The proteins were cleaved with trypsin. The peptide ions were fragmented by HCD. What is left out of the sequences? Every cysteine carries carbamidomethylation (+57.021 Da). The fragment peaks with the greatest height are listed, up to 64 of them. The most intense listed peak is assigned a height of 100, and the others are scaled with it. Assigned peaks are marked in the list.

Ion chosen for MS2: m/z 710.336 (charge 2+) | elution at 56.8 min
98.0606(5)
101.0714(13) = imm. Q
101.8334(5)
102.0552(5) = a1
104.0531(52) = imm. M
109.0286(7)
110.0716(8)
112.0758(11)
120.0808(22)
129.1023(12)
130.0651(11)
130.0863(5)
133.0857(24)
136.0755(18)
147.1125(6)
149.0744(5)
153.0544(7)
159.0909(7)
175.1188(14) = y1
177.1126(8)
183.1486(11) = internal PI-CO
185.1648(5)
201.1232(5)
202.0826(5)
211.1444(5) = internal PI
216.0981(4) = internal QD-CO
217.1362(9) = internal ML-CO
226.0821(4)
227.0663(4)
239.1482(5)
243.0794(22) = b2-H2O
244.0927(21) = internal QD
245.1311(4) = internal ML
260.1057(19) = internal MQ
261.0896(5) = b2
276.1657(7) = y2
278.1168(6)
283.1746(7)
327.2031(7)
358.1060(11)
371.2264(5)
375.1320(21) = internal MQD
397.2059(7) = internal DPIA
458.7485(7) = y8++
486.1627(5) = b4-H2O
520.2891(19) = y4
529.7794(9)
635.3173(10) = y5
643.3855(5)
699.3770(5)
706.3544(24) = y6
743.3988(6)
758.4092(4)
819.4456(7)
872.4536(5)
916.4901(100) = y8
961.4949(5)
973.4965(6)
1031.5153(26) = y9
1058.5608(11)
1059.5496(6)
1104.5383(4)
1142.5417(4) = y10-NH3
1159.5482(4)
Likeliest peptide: [Acetyl]-SMQDPIADMLTR
Match confidence: 99%
Molecular formula: C58H98N16O21S2; Bonds covered: 8 of 11; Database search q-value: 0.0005; Precursor neutral mass: 1418.657 Da; Order not shown by the fragments: S1-M2, P5-I6, M9-L10